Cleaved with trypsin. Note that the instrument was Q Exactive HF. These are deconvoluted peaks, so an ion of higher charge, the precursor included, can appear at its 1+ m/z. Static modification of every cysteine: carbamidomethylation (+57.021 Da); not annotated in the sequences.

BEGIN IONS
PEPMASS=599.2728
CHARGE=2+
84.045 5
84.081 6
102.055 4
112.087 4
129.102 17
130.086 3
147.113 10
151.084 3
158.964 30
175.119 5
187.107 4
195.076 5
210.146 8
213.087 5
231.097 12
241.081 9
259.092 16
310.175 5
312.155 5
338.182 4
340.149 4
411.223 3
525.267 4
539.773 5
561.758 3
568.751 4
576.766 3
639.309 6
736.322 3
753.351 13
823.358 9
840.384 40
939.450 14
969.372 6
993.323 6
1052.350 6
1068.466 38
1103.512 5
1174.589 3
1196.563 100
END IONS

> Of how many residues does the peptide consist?
A total of 10 residues.

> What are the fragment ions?
y1 +K at 147.11, y2 +Y at 310.18, y3 +T at 411.22, y4 +N at 525.27, y5 +N at 639.31, y6 +N at 753.35, y7 +S at 840.38, y8 +V at 939.45, b2 +EE at 259.09, y1-H2O at 129.10, y1-NH3 at 130.09, y6-NH3 at 736.32, y7-NH3 at 823.36, b2-H2O at 241.08, b3-H2O at 340.15, a1 at 102.06, a2 at 231.10, internal VS at 187.11, Imm-E-H2O at 84.05, Imm-K-NH3 at 84.08

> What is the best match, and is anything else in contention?
EEVSNNNTYK
Probability: 99%

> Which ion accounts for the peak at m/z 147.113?
Peak at m/z 147.113, assigned y1: the last residue (K), charge 1+.